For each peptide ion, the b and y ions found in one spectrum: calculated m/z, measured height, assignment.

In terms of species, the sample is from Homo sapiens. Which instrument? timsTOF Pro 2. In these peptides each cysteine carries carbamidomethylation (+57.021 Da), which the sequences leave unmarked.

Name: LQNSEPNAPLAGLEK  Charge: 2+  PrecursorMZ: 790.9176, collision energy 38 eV
242.150 0.66 [b2], 276.155 0.68 [y2], 356.193 0.65 [b3], 443.225 0.82 [b4], 446.261 0.68 [y4], 517.298 0.71 [y5], 572.267 1.00 [b5], 630.382 0.42 [y6],
727.435 0.62 [y7], 783.363 0.37 [b7], 798.472 0.53 [y8], 854.400 0.32 [b8], 912.515 0.58 [y9], 951.453 0.62 [b9], 1009.568 1.00 [y10], 1064.537 0.48 [b10],
1135.574 0.41 [b11], 1138.610 0.44 [y11], 1192.596 0.21 [b12], 1339.685 0.77 [y13]

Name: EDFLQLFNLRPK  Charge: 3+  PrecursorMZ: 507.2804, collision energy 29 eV
387.735 1.00 [y6++], 505.229 0.35 [b4], 508.306 0.51 [y8++], 564.848 0.68 [y9++], 627.394 0.57 [y5], 633.288 0.49 [b5], 695.896 0.78 [y11++], 774.462 0.51 [y6],
887.546 0.40 [y7]

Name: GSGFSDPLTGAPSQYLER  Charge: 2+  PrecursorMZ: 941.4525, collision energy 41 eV
551.210 0.91 [b6], 648.262 0.66 [b7], 761.346 0.56 [b8], 862.394 1.00 [b9], 1020.511 0.53 [y9], 1121.559 0.43 [y10], 1234.643 0.51 [y11]

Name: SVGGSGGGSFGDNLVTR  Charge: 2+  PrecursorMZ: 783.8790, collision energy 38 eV
276.167 0.69 [y2], 301.151 0.66 [b4], 445.204 0.66 [b6], 488.319 0.33 [y4], 559.247 0.88 [b8], 602.362 1.00 [y5], 646.279 0.30 [b9], 774.410 0.66 [y7],
793.348 0.34 [b10], 921.479 0.38 [y8], 1008.511 0.35 [y9], 1065.532 0.40 [y10], 1079.439 0.49 [b13], 1122.554 0.42 [y11], 1179.575 0.40 [y12], 1266.607 0.62 [y13],
1291.591 0.30 [b15], 1323.629 0.45 [y14]

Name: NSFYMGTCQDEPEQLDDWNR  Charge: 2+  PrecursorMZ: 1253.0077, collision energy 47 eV
289.162 0.84 [y2], 590.268 0.68 [y4], 643.254 1.00 [b5], 705.295 0.76 [y5], 946.438 0.88 [y7], 961.354 0.90 [b8], 1172.533 0.79 [y9], 1301.576 0.33 [y10]

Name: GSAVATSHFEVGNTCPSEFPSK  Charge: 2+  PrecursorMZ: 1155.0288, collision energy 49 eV
331.198 1.00 [y3], 478.266 0.34 [y4], 1086.521 0.81 [b11], 1223.536 0.93 [y11], 1322.604 0.74 [y12]

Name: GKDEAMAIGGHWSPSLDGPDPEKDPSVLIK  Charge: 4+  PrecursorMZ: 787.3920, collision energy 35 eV
260.197 0.42 [y2], 301.151 0.36 [b3], 373.281 0.35 [y3], 430.193 0.70 [b4], 450.282 0.14 [y8++], 472.349 0.19 [y4], 501.230 0.33 [b5], 534.251 0.98 [b11++],
559.381 0.63 [y5], 563.329 0.81 [y10++], 627.290 0.45 [b12++], 632.271 0.34 [b6], 656.434 0.70 [y6], 670.806 0.40 [b13++], 697.880 0.34 [y13++], 703.308 0.41 [b7],
771.461 0.39 [y7], 816.392 0.34 [b8], 873.413 0.22 [b9], 876.904 0.51 [b17++], 899.556 0.57 [y8], 903.978 0.77 [y17++], 905.415 0.77 [b18++], 930.435 0.41 [b10],
947.494 0.44 [y18++], 1011.455 0.36 [b20++], 1040.533 1.00 [y19++], 1067.494 0.25 [b11], 1109.063 0.29 [y20++], 1125.651 0.29 [y10], 1188.550 0.22 [b23++], 1337.731 0.33 [y12],
1394.753 0.18 [y13]

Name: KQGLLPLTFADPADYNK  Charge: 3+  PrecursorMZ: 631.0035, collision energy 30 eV
319.205 1.00 [b6++], 411.685 0.47 [y7++], 424.219 0.43 [y3], 426.271 0.60 [b8++], 427.266 0.50 [b4], 499.805 0.89 [b9++], 520.738 0.71 [y9++], 539.246 0.51 [y4],
540.350 0.52 [b5], 571.262 0.61 [y10++], 610.283 0.28 [y5], 637.403 0.48 [b6], 707.336 0.58 [y6], 750.487 0.45 [b7], 822.363 0.49 [y7], 851.535 0.63 [b8],
881.954 0.59 [y16++], 893.400 0.95 [y8], 998.603 0.35 [b9], 1040.468 0.67 [y9], 1184.667 0.58 [b11]

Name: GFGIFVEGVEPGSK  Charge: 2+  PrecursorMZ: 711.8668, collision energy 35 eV
375.203 0.27 [b4], 388.219 0.44 [y4], 517.262 0.18 [y5], 522.271 0.20 [b5], 616.330 0.33 [y6], 673.352 0.48 [y7], 750.382 0.26 [b7], 802.394 1.00 [y8],
901.463 0.95 [y9], 1035.515 0.37 [b10], 1048.531 0.19 [y10]

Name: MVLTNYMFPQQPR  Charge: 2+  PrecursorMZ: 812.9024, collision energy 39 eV
231.116 0.34 [b2], 272.172 0.66 [y2], 400.230 0.34 [y3], 445.248 0.45 [b4], 528.289 0.57 [y4], 559.291 0.59 [b5], 625.342 0.87 [y5], 722.354 0.64 [b6],
772.410 0.76 [y6], 853.395 0.39 [b7], 903.451 0.83 [y7], 1000.463 0.42 [b8], 1066.514 0.54 [y8], 1180.557 1.00 [y9], 1281.604 0.23 [y10], 1353.633 0.27 [b11],
1394.688 0.11 [y11]

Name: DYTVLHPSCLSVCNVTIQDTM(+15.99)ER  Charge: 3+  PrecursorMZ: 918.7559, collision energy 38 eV
380.145 0.69 [b3], 451.197 0.75 [y3], 479.214 0.38 [b4], 505.235 0.82 [y8++], 552.245 0.37 [y4], 554.769 0.45 [y9++], 667.272 0.54 [y5], 729.357 0.45 [b6],
741.340 0.44 [y12++], 795.330 0.52 [y6], 823.869 0.46 [b14++], 826.409 0.48 [b7], 873.403 0.73 [b15++], 908.414 1.00 [y7], 921.413 0.27 [y15++], 923.927 0.60 [b16++],
1009.462 0.66 [y8], 1013.456 0.57 [y17++], 1044.498 0.69 [b18++], 1073.472 0.59 [b9], 1108.530 0.16 [y9], 1138.527 0.38 [y19++], 1186.556 0.31 [b10], 1222.573 0.42 [y10],
1273.588 0.45 [b11], 1372.657 0.26 [b12], 1532.687 0.24 [b13]

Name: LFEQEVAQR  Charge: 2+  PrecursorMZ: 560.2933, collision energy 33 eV
261.160 0.24 [b2], 303.178 0.25 [y2], 374.215 0.65 [y3], 390.202 0.28 [b3], 473.283 0.58 [y4], 518.261 0.38 [b4], 602.326 1.00 [y5], 647.304 0.12 [b5],
730.384 0.67 [y6], 746.372 0.18 [b6], 859.427 0.65 [y7], 1006.495 0.27 [y8]